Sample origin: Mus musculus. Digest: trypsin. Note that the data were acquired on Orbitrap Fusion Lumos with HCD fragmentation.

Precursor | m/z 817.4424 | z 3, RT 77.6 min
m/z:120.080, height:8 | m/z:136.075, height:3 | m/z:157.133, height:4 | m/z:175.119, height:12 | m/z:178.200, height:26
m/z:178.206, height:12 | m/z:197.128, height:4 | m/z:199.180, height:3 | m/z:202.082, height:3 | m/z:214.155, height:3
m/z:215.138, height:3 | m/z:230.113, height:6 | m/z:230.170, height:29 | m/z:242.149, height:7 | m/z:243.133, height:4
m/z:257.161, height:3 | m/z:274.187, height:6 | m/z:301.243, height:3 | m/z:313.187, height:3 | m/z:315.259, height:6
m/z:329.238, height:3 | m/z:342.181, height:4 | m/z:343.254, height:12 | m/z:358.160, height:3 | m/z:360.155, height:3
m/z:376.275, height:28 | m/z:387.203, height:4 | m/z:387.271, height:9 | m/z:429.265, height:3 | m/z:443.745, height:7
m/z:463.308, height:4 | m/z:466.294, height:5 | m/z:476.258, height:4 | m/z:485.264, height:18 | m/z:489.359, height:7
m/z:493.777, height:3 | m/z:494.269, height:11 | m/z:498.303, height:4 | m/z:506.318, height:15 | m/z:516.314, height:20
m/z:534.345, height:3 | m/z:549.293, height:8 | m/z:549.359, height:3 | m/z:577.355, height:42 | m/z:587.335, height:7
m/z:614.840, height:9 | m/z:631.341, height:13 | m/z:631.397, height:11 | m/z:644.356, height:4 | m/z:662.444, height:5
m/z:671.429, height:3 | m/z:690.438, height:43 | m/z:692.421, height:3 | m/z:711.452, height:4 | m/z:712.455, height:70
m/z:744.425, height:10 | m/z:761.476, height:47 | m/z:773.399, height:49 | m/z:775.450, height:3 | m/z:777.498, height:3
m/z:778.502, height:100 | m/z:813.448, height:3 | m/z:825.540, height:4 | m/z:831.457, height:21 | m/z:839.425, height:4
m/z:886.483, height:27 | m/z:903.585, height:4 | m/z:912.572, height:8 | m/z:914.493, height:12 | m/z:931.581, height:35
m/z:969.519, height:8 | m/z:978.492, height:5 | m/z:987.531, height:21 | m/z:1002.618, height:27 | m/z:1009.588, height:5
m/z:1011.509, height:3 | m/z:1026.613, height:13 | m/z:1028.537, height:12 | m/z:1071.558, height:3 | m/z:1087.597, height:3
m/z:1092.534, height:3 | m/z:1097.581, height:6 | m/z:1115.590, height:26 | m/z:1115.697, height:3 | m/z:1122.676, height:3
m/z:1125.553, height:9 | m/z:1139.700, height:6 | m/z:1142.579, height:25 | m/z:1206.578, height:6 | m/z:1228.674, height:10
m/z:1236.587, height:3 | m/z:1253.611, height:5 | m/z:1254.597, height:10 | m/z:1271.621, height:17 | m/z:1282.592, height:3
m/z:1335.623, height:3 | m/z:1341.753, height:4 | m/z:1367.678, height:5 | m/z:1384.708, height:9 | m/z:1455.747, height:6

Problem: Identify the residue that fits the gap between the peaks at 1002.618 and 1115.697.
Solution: The gap comes to 113.079. The residue that fits is leucine or isoleucine (L/I), residue mass 113.084.

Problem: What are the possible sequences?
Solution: [TMT6plex]-IYAIAK[Acetyl]ALENNM[Oxidation]SLDEIVR
Reliability: 0.90

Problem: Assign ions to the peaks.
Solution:
  175.12 y1
  274.19 y2
  387.27 y3
  516.31 y4
  631.34 y5
  744.43 y6
  831.46 y7
  978.49 y8
  1092.53 y9
  1206.58 y10
  1335.62 y11
  343.25 b1
  506.32 b2
  577.36 b3
  690.44 b4
  761.48 b5
  931.58 b6
  466.29 b6(2+)
  1002.62 b7
  1115.70 b8
  257.16 y2-NH3
  498.30 y4-H2O
  813.45 y7-H2O
  914.49 y8-CH4SO
  1028.54 y9-CH4SO
  1142.58 y10-CH4SO
  1271.62 y11-CH4SO
  1384.71 y12-CH4SO
  1455.75 y13-CH4SO
  1341.75 b10-NH3
  315.26 a1
  549.36 a3
  662.44 a4
  903.59 a6
  313.19 internal AK[Acetyl]A
  358.16 internal LDE
  136.08 imm(Y)
  230.17 whole tag

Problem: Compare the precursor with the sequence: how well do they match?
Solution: Expected m/z 817.4436; deviation -1.5 ppm.